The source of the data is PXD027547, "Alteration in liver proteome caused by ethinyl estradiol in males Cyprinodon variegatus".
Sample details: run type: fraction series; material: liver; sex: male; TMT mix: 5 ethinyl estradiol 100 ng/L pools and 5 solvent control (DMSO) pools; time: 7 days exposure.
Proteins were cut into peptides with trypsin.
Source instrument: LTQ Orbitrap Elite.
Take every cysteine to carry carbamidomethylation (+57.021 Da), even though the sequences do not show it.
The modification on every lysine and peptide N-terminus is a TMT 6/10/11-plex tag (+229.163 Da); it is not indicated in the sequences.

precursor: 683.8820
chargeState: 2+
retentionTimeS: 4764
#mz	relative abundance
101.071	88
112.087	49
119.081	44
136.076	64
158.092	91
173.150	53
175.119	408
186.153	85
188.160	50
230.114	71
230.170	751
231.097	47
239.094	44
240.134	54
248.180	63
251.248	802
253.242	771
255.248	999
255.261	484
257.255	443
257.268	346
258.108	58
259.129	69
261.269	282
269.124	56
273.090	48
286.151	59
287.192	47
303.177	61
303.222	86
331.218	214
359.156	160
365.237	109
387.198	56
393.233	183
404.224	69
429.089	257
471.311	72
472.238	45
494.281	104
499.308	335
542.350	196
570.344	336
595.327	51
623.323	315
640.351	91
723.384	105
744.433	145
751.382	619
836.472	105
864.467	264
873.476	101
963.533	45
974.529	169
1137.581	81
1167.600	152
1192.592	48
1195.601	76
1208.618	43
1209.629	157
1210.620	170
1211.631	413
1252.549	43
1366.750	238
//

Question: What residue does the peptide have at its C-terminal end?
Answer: R = arginine.

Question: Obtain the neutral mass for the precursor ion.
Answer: The expression (m/z − 1.00728) × 2 evaluates to 1365.749 Da.

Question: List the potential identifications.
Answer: YTEQLVTQR
ID confidence: near certain

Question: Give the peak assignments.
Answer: 101.071 [imm. Q]; 112.087 [imm. R-NH3]; 136.076 [imm. Y]; 158.092 [y1-NH3]; 175.119 [y1]; 230.170 [intact tag]; 286.151 [y2-NH3]; 303.177 [y2]; 359.156 [TEQ internal]; 365.237 [a1]; 387.198 [y3-NH3]; 393.233 [b1]; 404.224 [y3]; 472.238 [TEQL internal]; 494.281 [b2]; 595.327 [a3]; 623.323 [b3]; 723.384 [a4]; 744.433 [y6]; 751.382 [b4]; 836.472 [a5]; 864.467 [b5]; 873.476 [y7]; 963.533 [b6]; 974.529 [y8]; 1366.750 [prec]

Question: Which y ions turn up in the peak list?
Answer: y1, y2, y3, y6, y7 and y8.